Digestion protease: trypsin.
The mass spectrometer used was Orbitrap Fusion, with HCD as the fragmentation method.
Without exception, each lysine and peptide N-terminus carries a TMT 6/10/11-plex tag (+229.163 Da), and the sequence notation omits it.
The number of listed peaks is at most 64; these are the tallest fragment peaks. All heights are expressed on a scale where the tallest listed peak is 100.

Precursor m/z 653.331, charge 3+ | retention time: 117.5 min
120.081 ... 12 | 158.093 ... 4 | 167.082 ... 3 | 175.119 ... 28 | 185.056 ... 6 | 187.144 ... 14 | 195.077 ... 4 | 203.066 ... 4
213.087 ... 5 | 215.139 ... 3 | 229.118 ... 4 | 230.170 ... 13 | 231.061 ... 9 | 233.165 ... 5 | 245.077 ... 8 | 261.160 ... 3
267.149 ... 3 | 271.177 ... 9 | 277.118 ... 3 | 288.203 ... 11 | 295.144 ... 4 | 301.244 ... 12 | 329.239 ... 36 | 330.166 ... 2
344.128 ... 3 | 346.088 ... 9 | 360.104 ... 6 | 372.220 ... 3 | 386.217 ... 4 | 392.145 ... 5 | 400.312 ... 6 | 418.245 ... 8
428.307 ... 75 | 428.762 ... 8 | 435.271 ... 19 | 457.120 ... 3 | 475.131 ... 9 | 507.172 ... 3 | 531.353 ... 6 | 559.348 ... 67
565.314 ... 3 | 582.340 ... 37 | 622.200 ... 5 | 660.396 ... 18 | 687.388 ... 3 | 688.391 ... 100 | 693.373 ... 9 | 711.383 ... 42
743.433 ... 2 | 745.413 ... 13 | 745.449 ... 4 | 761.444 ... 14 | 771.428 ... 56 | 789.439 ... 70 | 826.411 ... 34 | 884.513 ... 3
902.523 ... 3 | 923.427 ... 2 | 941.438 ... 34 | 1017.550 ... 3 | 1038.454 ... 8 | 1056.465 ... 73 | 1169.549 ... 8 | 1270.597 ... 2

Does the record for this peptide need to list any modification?
Modifications to report: none.

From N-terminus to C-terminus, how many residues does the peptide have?
14 residues long.

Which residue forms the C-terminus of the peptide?
R (arginine).

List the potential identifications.
VVMETIDDDEFFLR, probability 99%

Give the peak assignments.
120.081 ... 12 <immonium F> | 158.093 ... 4 <y1-NH3> | 167.082 ... 3 <unknown> | 175.119 ... 28 <y1> | 185.056 ... 6 <unknown> | 187.144 ... 14 <int(TI-CO)> | 195.077 ... 4 <unknown> | 203.066 ... 4 <int(DD-CO)>
213.087 ... 5 <unknown> | 215.139 ... 3 <int(TI)> | 229.118 ... 4 <int(ID)> | 230.170 ... 13 <tag ion> | 231.061 ... 9 <int(DD)> | 233.165 ... 5 <int(FL-CO)> | 245.077 ... 8 <int(DE)> | 261.160 ... 3 <int(FL)>
267.149 ... 3 <int(FF-CO)> | 271.177 ... 9 <y2-NH3> | 277.118 ... 3 <int(EF)> | 288.203 ... 11 <y2> | 295.144 ... 4 <int(FF)> | 301.244 ... 12 <a1> | 329.239 ... 36 <b1> | 330.166 ... 2 <int(TID)>
344.128 ... 3 <unknown> | 346.088 ... 9 <int(DDD)> | 360.104 ... 6 <int(DDE)> | 372.220 ... 3 <unknown> | 386.217 ... 4 <unknown> | 392.145 ... 5 <int(DEF)> | 400.312 ... 6 <a2> | 418.245 ... 8 <y3-NH3>
428.307 ... 75 <b2> | 428.762 ... 8 <unknown> | 435.271 ... 19 <y3> | 457.120 ... 3 <unknown> | 475.131 ... 9 <int(DDDE)> | 507.172 ... 3 <int(DDEF)> | 531.353 ... 6 <a3> | 559.348 ... 67 <b3>
565.314 ... 3 <y4-NH3> | 582.340 ... 37 <y4> | 622.200 ... 5 <unknown> | 660.396 ... 18 <a4> | 687.388 ... 3 <unknown> | 688.391 ... 100 <b4> | 693.373 ... 9 <y5-H2O> | 711.383 ... 42 <y5>
743.433 ... 2 <unknown> | 745.413 ... 13 <unknown> | 745.449 ... 4 <unknown> | 761.444 ... 14 <a5> | 771.428 ... 56 <b5-H2O> | 789.439 ... 70 <b5> | 826.411 ... 34 <y6> | 884.513 ... 3 <b6-H2O>
902.523 ... 3 <b6> | 923.427 ... 2 <y7-H2O> | 941.438 ... 34 <y7> | 1017.550 ... 3 <b7> | 1038.454 ... 8 <y8-H2O> | 1056.465 ... 73 <y8> | 1169.549 ... 8 <y9> | 1270.597 ... 2 <y10>